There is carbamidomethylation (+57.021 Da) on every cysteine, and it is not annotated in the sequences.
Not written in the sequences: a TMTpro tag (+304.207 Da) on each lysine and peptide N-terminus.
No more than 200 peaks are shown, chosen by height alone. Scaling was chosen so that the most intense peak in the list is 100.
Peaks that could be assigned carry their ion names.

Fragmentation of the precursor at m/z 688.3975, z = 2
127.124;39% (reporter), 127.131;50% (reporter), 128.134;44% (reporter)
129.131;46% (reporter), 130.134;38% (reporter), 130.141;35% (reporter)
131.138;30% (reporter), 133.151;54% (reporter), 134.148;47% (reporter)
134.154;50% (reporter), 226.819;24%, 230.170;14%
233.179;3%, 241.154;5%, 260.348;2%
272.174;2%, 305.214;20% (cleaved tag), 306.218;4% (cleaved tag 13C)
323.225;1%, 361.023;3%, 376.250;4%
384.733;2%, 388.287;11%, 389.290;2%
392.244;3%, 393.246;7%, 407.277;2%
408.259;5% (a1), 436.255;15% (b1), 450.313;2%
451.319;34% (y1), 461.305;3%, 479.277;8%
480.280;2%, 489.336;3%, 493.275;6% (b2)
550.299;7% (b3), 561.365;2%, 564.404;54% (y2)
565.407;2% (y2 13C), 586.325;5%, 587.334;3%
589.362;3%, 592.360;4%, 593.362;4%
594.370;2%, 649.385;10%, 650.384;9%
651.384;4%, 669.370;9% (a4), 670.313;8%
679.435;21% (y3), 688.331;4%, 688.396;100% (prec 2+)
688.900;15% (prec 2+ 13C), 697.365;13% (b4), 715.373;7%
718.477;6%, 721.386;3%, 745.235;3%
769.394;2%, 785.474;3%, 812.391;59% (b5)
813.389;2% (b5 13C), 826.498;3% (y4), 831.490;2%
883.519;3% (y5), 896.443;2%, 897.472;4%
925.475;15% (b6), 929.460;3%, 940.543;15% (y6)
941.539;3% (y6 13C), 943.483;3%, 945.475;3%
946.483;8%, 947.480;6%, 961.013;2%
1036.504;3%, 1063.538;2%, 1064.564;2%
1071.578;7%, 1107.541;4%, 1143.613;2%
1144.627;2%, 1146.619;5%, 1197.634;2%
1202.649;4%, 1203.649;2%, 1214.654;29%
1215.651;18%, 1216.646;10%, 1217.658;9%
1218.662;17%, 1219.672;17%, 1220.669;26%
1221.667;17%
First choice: MGGFN(+0.98)LK (confidence 0.99)
PTMs: deamidation on N5; Molecular formula: C50[13C]14H104N10[15N]4O16S; Measured neutral mass: 1374.780 Da; Residues the ladder does not order: none

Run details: Digested with trypsin. The instrument used was Orbitrap Fusion Lumos.